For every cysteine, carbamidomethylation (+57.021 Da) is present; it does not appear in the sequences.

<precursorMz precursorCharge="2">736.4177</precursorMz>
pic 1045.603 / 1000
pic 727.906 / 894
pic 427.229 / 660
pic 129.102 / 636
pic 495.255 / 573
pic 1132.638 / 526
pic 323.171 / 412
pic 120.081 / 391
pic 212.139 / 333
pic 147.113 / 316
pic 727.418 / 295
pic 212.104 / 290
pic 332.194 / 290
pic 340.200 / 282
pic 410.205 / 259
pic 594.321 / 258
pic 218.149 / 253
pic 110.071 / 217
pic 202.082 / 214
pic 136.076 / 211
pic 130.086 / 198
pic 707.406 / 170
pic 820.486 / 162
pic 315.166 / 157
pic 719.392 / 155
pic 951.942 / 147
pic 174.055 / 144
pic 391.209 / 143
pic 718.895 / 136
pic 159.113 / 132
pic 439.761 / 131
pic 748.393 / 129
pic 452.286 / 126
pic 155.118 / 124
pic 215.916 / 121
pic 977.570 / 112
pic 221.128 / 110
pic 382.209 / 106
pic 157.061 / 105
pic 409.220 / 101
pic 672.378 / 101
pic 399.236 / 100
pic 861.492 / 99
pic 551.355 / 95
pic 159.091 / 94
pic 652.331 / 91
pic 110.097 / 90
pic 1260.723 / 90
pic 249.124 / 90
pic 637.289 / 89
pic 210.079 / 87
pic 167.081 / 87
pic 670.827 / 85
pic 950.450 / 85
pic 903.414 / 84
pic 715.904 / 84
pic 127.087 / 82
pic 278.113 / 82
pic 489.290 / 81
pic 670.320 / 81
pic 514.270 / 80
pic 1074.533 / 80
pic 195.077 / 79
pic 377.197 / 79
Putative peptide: (+26.02)-QGKSPQLLVYNAK, 70%
Observed mass: 1470.821 Da
Identified fragments:
| m/z | ion |
|---|---|
| 127.087 | a1 |
| 129.102 | y1-H2O |
| 130.086 | y1-NH3 |
| 136.076 | imm. Y |
| 147.113 | y1 |
| 195.077 | b2-NH3 |
| 212.104 | b2 |
| 218.149 | y2 |
| 278.113 | YN internal |
| 315.166 | y3-NH3 |
| 323.171 | b3-NH3 |
| 332.194 | y3 |
| 340.200 | b3 |
| 399.236 | a4 |
| 409.220 | b4-H2O |
| 410.205 | b4-NH3 |
| 427.229 | b4 |
| 439.761 | b8²⁺ |
| 452.286 | PQLL internal |
| 489.290 | b9²⁺ |
| 495.255 | y4 |
| 551.355 | PQLLV internal |
| 594.321 | y5 |
| 652.331 | b6 |
| 707.406 | y6 |
| 727.418 | parent-H2O²⁺ |
| 727.906 | parent-NH3²⁺ |
| 748.393 | b7-NH3 |
| 820.486 | y7 |
| 861.492 | b8-NH3 |
| 977.570 | b9 |
| 1045.603 | y9 |
| 1132.638 | y10 |
| 1260.723 | y11 |

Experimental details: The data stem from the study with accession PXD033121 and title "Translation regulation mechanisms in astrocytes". The sample was taken from Mus musculus. The protease here was trypsin. Instrument: Q Exactive HF, HCD.